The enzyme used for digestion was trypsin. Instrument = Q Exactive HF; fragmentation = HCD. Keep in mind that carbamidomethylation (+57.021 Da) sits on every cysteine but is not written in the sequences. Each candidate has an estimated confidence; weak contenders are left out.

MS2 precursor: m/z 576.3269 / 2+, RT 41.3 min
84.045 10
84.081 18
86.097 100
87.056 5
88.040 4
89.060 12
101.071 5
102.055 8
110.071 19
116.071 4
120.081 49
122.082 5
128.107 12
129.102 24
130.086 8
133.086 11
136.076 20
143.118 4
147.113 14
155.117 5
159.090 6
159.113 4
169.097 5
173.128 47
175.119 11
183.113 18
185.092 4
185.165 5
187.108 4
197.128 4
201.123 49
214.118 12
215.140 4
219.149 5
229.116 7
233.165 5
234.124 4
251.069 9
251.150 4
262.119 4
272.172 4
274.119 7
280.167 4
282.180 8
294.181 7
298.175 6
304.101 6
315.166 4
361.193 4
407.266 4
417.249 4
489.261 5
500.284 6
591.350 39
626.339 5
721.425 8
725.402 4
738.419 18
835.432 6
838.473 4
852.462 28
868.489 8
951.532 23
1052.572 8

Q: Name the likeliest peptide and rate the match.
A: VTVNFPSLFK - confident

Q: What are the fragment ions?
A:
- 147.113: y1
- 294.181: y2
- 407.266: y3
- 591.350: y5
- 738.419: y6
- 852.462: y7
- 951.532: y8
- 1052.572: y9
- 201.123: b2
- 129.102: y1-H2O
- 130.086: y1-NH3
- 835.432: y7-NH3
- 183.113: b2-H2O
- 282.180: b3-H2O
- 173.128: a2
- 185.092: int PS
- 214.118: int VN
- 234.124: int NF-CO
- 262.119: int NF
- 280.167: int PSL-H2O
- 298.175: int PSL
- 315.166: int TVN
- 84.081: imm K-NH3
- 86.097: imm L/I
- 87.056: imm N
- 120.081: imm F

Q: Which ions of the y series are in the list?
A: y1, y2, y3, y5, y6, y7, y8 and y9.

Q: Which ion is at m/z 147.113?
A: m/z 147.113 is due to y1, that is, the last residue (K), charge 1+.

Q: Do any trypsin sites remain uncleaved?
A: Count: 0.